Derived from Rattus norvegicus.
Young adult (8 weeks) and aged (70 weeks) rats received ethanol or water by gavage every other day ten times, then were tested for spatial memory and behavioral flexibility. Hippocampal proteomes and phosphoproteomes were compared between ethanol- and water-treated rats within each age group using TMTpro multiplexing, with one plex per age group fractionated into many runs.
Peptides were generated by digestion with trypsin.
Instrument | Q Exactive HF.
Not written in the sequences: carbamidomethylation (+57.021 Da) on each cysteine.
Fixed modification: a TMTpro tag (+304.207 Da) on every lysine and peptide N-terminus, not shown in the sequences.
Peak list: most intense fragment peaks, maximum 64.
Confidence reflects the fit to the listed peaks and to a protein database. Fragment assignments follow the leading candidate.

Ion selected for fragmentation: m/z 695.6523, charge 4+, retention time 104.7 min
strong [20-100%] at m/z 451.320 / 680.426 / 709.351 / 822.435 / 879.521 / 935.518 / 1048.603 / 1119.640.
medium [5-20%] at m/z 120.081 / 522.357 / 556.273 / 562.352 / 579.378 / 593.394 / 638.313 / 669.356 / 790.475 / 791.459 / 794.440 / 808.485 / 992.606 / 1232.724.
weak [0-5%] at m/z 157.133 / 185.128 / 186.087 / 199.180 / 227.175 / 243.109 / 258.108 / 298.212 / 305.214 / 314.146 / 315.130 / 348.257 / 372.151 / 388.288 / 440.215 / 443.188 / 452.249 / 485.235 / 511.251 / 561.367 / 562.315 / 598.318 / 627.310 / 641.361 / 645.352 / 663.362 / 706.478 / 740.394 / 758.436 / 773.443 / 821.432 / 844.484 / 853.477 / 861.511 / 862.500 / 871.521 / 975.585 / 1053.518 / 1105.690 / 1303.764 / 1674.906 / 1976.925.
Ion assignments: 157.13: internal-AI-CO | 185.13: internal-AI | 186.09: internal-GQ | 199.18: internal-II-CO | 227.18: internal-II | 243.11: internal-GGQ | 258.11: internal-QE | 298.21: internal-AII | 305.21: intact tag | 314.15: internal-AGGQ | 315.13: internal-GQE | 372.15: internal-GGQE | 451.32: y1 | 452.25: b1 | 561.37: y2-H2O | 562.35: y2-NH3 | 579.38: y2 | 638.31: b3 | 645.35: b4-CH4SO | 680.43: y3 | 709.35: b4 | 758.44: b5-CH4SO | 790.48: y4-H2O | 791.46: y4-NH3 | 794.44: a5 | 808.49: y4 | 822.44: b5 | 861.51: y5-H2O | 862.50: y5-NH3 | 871.52: b6-CH4SO | 879.52: y5 | 935.52: b6 | 975.59: y6-NH3 | 992.61: y6 | 1048.60: b7 | 1105.69: y7 | 1119.64: b8 | 1232.72: b9 | 1303.76: b10 | 1674.91: b14
Likeliest peptide: M[+15.9949]ADAIILAIAGGQELLAQTQK - 99%
Mods: oxidation on M1; Elemental formula: C110[13C]14H213N27[15N]4O37S; Mass error: -0.3 ppm; Bond coverage: 16 of 20; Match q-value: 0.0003; Protein match: Protein transport protein Sec31A (Sec31a, Q9Z2Q1); Residues: 595-615